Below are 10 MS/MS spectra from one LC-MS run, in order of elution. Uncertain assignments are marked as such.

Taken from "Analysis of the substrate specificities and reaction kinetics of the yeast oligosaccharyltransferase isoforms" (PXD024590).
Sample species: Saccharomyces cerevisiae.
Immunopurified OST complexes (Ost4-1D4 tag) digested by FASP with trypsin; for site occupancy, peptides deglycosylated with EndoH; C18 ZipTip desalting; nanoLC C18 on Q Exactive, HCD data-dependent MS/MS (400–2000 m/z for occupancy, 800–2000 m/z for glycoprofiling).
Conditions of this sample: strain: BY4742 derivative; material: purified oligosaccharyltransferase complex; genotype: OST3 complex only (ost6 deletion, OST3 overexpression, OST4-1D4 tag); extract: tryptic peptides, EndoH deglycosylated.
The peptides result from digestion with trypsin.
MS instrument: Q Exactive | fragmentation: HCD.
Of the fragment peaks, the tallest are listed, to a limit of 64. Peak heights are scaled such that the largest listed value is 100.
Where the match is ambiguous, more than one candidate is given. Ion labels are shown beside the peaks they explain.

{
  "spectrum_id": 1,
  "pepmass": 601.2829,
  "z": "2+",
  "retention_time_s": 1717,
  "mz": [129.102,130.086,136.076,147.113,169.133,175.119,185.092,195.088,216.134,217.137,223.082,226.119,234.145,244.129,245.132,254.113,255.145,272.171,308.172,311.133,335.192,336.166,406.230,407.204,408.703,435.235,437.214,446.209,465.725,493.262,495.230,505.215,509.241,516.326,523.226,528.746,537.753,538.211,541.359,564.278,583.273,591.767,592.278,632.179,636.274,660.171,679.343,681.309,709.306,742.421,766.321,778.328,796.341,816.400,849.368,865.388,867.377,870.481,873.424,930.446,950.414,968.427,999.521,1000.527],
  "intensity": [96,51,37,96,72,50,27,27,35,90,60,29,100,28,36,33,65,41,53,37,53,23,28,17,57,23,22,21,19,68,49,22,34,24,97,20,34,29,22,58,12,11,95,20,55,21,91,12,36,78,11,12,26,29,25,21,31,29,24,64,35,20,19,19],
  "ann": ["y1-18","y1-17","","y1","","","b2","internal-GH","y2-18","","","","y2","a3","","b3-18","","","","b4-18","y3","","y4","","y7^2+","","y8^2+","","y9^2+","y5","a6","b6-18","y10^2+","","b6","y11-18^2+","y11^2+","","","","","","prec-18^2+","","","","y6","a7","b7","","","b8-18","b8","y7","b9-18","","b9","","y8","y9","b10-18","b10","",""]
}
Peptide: (fo)-VGSGGHWSATSK
Match confidence: 0.85
Lower-ranked matches: another sequence or form (confidence 0.15)
Share of listed intensity explained: 59% | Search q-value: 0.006 | Organism: Saccharomyces cerevisiae

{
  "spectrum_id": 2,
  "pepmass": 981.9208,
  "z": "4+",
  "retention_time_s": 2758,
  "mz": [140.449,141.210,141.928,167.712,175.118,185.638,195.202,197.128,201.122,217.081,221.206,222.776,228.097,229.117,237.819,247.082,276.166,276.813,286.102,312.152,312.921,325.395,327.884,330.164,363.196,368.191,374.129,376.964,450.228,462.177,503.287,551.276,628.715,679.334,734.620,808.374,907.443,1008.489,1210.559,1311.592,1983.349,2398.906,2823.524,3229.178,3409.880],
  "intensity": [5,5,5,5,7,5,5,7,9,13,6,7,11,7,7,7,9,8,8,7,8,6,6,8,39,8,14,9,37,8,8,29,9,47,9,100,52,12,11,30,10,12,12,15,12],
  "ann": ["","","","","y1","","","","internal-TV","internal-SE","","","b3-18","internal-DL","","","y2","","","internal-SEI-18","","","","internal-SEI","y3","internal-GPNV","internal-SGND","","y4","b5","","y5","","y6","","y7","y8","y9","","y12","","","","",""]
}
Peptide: GSTSEINDDNEEHESNGPNVSGNDLTDSTVEQTSSTR via the M+2 peak
Match confidence: 0.50
Lower-ranked matches: GSTSEINDDNEEHESN(deam)GPNVSGNDLTDSTVEQTSSTR via the M+1 peak (confidence 0.25); another sequence or form (confidence 0.25)
The extra dalton could be deamidation or an isotope peak.

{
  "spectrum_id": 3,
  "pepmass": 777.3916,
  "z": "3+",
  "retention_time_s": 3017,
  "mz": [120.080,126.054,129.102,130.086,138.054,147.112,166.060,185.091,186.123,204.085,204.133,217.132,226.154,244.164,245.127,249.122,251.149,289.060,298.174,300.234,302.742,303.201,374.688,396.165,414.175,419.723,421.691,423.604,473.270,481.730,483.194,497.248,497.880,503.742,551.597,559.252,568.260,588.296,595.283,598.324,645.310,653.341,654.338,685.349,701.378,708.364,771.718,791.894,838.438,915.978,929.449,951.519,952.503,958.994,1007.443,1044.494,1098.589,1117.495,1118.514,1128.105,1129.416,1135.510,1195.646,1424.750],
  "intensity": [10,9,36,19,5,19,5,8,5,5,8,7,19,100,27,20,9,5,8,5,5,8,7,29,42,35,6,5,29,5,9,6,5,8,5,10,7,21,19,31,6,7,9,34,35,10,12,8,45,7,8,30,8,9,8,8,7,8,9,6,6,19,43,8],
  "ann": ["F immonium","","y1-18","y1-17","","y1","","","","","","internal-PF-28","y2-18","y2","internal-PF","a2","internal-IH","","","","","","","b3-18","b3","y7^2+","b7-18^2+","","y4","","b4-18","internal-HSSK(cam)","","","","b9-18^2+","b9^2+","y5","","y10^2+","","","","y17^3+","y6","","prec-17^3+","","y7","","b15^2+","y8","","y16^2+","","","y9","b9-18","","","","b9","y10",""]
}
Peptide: EFHSSK(cam)SFQPFIHLDTQPK
Match confidence: 0.70
Lower-ranked matches: another sequence or form (confidence 0.30)

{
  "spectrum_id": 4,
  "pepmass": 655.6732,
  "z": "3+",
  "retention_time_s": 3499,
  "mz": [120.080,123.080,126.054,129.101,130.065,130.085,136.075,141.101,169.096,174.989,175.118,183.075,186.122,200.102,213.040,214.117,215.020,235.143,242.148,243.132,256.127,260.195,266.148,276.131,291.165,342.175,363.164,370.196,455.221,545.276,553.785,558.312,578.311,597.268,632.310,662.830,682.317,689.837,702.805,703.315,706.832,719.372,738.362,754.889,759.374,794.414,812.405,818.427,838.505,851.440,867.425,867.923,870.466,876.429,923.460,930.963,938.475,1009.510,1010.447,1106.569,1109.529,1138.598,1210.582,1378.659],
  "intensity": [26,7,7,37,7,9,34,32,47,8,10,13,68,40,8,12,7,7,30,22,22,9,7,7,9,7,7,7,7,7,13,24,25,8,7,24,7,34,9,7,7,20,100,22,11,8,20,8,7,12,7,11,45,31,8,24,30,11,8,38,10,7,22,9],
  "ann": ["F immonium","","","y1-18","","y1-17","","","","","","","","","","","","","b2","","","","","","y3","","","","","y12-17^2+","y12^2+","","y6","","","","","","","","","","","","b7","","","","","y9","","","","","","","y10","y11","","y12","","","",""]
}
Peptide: LQFQANGVPASSSVSSIGSK via the M+1 peak
Match confidence: 0.85
Lower-ranked matches: LQFQAN(deam)GVPASSSVSSIGSK (confidence 0.05)
The extra dalton could be deamidation or an isotope peak.
Share of listed intensity explained: 22% | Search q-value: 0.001 | Organism: Saccharomyces cerevisiae

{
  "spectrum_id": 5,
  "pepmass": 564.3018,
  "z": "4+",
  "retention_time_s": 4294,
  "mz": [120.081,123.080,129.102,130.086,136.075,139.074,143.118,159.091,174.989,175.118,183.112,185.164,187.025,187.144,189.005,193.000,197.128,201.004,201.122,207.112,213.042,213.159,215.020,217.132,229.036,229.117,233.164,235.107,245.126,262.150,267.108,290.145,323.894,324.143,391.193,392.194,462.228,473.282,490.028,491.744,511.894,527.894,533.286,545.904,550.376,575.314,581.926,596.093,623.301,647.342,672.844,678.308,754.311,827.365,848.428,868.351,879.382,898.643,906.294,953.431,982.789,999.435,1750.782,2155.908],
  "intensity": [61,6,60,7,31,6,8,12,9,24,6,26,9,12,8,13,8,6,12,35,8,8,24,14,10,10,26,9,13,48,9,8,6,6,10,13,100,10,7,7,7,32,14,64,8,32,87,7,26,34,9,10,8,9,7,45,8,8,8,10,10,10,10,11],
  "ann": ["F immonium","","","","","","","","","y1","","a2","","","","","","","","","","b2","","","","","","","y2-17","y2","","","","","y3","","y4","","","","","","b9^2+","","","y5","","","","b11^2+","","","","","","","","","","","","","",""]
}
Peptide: VIKPFHDIDIDIGNTIAESR via the M+1 peak
Match confidence: 0.85
Lower-ranked matches: VIKPFHDIDIDIGN(deam)TIAESR (confidence 0.05)
The extra dalton could be deamidation or an isotope peak.
Share of listed intensity explained: 31% | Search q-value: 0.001 | Organism: Saccharomyces cerevisiae

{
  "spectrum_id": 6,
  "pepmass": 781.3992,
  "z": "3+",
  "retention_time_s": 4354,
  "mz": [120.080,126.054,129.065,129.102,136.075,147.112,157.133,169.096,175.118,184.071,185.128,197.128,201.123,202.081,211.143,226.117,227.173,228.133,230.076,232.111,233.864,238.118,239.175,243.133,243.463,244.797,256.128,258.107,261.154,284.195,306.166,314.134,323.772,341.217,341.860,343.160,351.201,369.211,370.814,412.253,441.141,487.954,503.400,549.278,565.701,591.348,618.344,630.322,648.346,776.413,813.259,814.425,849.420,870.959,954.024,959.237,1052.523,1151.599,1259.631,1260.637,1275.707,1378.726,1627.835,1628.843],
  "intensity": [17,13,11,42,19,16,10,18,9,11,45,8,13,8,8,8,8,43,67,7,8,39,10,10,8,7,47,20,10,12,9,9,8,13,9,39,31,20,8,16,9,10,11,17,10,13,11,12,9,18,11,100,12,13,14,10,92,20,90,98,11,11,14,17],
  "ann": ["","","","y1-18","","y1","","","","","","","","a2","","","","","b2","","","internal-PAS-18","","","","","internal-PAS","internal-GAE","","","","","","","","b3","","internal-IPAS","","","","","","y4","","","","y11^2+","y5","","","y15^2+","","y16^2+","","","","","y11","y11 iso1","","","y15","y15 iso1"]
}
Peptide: NDLGAEIPASLPNSLAEVC(cam)NKK via the M+2 peak
Match confidence: 0.90
Lower-ranked matches: none found
Share of listed intensity explained: 50% | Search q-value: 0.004 | Organism: Saccharomyces cerevisiae

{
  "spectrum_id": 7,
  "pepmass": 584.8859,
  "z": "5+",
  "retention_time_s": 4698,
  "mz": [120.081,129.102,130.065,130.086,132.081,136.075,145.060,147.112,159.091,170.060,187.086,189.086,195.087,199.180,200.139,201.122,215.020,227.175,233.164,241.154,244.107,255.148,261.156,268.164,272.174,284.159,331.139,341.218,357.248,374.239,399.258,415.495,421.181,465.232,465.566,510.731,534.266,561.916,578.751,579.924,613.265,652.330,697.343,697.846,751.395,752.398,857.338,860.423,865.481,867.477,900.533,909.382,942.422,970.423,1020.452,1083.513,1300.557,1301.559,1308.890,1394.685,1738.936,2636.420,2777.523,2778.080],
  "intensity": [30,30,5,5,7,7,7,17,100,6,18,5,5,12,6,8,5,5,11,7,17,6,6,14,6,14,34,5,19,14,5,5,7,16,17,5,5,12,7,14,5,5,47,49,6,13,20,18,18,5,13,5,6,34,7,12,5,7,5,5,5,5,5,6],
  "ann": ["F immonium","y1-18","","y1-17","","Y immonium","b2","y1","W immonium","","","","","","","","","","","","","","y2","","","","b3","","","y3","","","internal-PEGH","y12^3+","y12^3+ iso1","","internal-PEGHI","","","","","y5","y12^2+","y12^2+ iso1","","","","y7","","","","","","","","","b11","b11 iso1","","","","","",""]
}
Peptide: SGWLFNDHVEDIIPEGHIAHYDLNK via the M+1 peak
Match confidence: 0.75
Lower-ranked matches: SGWLFN(deam)DHVEDIIPEGHIAHYDLNK (confidence 0.15)
The extra dalton could be deamidation or an isotope peak.
Organism: Saccharomyces cerevisiae

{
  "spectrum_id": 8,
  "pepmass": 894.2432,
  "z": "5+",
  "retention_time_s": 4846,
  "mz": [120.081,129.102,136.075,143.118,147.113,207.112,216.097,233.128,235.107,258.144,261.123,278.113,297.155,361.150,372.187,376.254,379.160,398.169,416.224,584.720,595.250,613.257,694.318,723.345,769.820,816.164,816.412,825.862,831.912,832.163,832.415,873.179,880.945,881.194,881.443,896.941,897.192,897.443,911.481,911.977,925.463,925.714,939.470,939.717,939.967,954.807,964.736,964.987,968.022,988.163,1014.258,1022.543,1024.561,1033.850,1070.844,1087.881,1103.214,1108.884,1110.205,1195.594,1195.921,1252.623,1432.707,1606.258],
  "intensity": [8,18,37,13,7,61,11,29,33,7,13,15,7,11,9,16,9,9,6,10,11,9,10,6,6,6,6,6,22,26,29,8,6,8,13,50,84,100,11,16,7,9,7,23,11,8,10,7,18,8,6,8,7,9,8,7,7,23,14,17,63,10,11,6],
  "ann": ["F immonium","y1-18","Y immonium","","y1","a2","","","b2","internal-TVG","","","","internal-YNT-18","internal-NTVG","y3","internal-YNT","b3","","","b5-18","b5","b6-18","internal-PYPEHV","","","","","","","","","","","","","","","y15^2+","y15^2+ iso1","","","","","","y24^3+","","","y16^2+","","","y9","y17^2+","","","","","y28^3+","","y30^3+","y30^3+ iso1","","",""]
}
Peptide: SFYNTVGIPYPEHVGM(ox)SEEQHLLWETNRLPLSAYDTKK via the M+1 peak
Match confidence: 0.90
Lower-ranked matches: none found
Share of listed intensity explained: 41% | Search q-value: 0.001 | Organism: Saccharomyces cerevisiae

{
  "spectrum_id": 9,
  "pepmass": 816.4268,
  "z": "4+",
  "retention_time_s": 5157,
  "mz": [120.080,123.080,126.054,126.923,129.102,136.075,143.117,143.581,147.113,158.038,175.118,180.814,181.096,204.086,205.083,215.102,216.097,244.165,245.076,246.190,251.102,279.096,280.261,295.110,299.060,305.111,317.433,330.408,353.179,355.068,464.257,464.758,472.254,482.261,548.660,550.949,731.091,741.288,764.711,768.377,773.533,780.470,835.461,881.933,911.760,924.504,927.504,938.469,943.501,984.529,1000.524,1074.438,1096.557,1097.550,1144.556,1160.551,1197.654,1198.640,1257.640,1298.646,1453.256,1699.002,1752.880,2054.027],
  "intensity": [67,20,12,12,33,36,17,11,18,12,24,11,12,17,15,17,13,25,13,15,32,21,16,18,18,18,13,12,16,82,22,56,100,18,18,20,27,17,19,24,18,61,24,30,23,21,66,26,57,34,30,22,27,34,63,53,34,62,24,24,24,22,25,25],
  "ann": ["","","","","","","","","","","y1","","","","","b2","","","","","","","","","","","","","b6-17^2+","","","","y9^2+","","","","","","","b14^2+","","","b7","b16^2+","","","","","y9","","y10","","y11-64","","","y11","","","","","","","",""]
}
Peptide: DVIKEHLPAATMDNVQILIC(cam)GPPAM(ox)VASVR via the M+1 peak
Match confidence: 0.90
Lower-ranked matches: none found
Share of listed intensity explained: 22% | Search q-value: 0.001 | Organism: Saccharomyces cerevisiae

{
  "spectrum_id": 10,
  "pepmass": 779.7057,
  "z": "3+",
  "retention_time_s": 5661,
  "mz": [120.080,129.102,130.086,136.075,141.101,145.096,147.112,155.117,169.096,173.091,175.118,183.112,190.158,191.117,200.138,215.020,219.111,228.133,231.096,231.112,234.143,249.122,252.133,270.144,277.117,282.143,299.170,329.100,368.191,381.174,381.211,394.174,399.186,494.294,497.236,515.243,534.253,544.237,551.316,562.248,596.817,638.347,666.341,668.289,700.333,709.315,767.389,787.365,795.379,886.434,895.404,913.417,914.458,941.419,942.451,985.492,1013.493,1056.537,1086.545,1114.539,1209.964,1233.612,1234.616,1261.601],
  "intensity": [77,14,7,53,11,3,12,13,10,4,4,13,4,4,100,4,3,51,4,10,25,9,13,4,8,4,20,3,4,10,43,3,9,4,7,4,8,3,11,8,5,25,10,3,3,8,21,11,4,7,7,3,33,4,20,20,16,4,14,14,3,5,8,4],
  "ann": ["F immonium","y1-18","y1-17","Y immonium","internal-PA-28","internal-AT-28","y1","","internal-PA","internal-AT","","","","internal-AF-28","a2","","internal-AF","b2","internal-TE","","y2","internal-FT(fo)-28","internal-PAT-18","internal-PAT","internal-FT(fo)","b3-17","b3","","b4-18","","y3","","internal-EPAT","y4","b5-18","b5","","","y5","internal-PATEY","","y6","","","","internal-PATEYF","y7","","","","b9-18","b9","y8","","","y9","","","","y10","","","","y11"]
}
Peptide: NIASEPATEYFT(fo)AFESGIFSK
Match confidence: 0.65
Lower-ranked matches: NIASEPAT(fo)EYFTAFESGIFSK (confidence 0.20); another sequence or form (confidence 0.15)
Too few site-determining ions to place the modification firmly.